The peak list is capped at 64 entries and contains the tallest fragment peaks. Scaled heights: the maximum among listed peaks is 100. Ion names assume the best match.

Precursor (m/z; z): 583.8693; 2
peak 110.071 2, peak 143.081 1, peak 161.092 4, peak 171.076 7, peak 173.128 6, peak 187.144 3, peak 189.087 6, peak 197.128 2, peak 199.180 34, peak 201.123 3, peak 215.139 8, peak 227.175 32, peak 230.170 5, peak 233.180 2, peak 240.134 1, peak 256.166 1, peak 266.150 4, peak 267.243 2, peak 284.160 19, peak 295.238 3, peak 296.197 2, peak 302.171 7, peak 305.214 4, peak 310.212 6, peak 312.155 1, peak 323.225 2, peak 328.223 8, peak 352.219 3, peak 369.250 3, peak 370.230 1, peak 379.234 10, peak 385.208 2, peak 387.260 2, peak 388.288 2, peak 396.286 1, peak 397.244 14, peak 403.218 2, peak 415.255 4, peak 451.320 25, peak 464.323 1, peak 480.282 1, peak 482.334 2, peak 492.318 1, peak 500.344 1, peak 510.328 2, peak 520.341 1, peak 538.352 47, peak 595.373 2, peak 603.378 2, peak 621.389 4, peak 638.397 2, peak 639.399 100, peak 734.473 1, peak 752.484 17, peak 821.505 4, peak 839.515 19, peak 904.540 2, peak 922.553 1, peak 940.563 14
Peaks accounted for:
- y1 +K[TMTpro], 451.320
- y2 +S, 538.352
- y3 +T, 639.399
- y4 +I, 752.484
- y5 +S, 839.515
- y6 +T, 940.563
- b2 +LL, 227.175
- b3 +T, 328.223
- b4 +S, 415.255
- y2-H2O, 520.341
- y3-H2O, 621.389
- y4-H2O, 734.473
- y5-H2O, 821.505
- y6-H2O, 922.553
- b3-H2O, 310.212
- b4-H2O, 397.244
- b5-H2O, 510.328
- a2, 199.180
- a4, 387.260
- int. TS-CO, 161.092
- int. TS-H2O, 171.076
- int. SI-CO, 173.128
- int. LT-CO, 187.144
- int. TS, 189.087
- int. LT-H2O, 197.128
- int. SI, 201.123
- int. LT, 215.139
- int. LTS-H2O, 284.160
- int. LTS, 302.171
- int. TSIT, 403.218
- intact tag, 305.214
Call: LLTSITSK[TMTpro]
Confidence: very strong
Other candidates: none close
Mods: a TMTpro tag on K8
Calculated mass: 1165.7243 Da
Intensity explained: 86%
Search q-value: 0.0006
Precursor neutral mass: 1165.724 Da

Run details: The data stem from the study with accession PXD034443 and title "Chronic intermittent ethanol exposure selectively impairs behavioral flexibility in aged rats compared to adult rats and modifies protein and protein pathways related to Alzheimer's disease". Species sampled: Rattus norvegicus. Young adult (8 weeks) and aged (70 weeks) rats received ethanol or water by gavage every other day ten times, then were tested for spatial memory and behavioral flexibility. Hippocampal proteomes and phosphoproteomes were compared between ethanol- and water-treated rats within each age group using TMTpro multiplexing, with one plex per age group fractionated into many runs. Enzymatic digestion was performed using trypsin. Instrument for these spectra: Q Exactive HF.